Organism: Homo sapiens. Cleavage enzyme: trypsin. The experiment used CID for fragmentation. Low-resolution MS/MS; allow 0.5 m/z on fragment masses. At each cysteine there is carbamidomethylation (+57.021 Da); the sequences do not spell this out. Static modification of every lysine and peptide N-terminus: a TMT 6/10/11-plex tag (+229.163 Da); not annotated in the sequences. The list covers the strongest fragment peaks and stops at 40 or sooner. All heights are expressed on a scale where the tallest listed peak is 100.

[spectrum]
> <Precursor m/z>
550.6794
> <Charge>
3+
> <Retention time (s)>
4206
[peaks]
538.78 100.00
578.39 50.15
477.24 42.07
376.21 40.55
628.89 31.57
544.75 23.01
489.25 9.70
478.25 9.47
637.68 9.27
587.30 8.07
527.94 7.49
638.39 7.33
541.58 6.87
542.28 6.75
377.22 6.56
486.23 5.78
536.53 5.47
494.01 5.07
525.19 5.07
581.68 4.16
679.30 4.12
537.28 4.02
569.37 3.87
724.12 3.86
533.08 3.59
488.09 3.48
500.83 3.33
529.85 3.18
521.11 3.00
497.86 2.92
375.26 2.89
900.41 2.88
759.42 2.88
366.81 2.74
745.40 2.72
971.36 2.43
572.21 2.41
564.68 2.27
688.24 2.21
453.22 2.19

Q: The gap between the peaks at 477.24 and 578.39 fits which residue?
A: The separation is 101.15, consistent with threonine (T) at residue mass 101.05.

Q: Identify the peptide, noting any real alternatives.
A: IILSPFATTTK - firm

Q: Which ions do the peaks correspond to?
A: y3 578.39; y2 477.24; y1 376.21; b10-H2O++ 628.89; p-H2O+++ 544.75; y7-NH3++ or y7-H2O++ 489.25; y2 M+1 478.25; b10++ 637.68; b9++ 587.30; b7++ 486.23; y4 679.30; b3 569.37; y7++ 497.86

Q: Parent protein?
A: SH3 domain-binding protein 4 (SH3BP4, Q9P0V3), residues 634 to 644.

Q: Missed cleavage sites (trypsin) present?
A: No site was missed.